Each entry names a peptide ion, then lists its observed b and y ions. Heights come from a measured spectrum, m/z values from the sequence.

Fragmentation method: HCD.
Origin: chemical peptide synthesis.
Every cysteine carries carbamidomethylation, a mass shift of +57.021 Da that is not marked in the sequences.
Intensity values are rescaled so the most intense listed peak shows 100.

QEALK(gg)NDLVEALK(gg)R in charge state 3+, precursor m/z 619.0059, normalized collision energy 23
175.119 7 y1+
258.108 7 b2+
301.193 2 y4++
329.146 4 b3+
365.714 8 y5++
415.248 12 y6++
417.257 14 y2+
442.230 6 b4+
457.222 3 b7++
471.790 3 y7++
513.764 10 b8++
529.304 1 y8++
530.341 21 y3+
563.299 9 b9++
586.325 5 y9++
601.378 40 y4+
627.820 4 b10++
663.338 4 b11++
684.367 6 b5+
707.394 16 y10++
719.880 1 b12++
730.421 100 y5+
763.936 7 y11++
798.410 1 b6+
799.455 21 y12++
829.489 40 y6+
840.949 1 b13++
863.976 4 y13++
913.437 2 b7+
942.573 4 y7+
1026.521 5 b8+
1057.600 1 y8+
1125.590 2 b9+
1171.643 2 y9+

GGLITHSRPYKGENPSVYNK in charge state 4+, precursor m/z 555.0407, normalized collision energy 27
115.050 2 b2+
147.113 4 y1+
228.134 20 b3+
261.156 6 y2+
341.218 4 b4+
354.190 20 y6++
411.733 4 b8++
424.219 8 y3+
523.287 12 y4+
536.615 4 b15+++
546.946 6 y14+++
565.625 8 b16+++
592.632 24 y15+++
610.320 10 y5+
626.315 100 y16+++
653.002 4 b18+++
664.010 82 y17+++
698.349 4 y12++
698.870 16 b13++
701.704 12 y18+++
707.372 16 y6+
755.892 14 b14++
819.915 2 y14++
821.415 2 y7+
847.934 2 b16++
897.468 4 b17++

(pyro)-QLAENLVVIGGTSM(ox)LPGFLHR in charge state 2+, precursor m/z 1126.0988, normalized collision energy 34
175.119 8 y1+
296.160 11 b3+
312.178 5 y2+
425.203 13 b4+
425.262 3 y3+
539.246 36 b5+
572.330 1 y4+
629.352 2 y5+
652.330 100 b6+
701.369 1 y13++
726.405 20 y6+
751.398 17 b7+
839.489 4 y7+
850.467 3 b8+
1073.556 2 y9+
1174.604 1 y10+
1231.625 3 y11+
1288.647 16 y12+
1401.731 10 y13+
1500.799 8 y14+
1599.868 3 y15+

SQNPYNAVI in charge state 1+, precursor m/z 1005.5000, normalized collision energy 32
216.098 100 b2+
330.141 66 b3+
427.194 13 b4+
590.257 16 b5+
676.366 27 y6+
704.300 14 b6+
775.337 51 b7+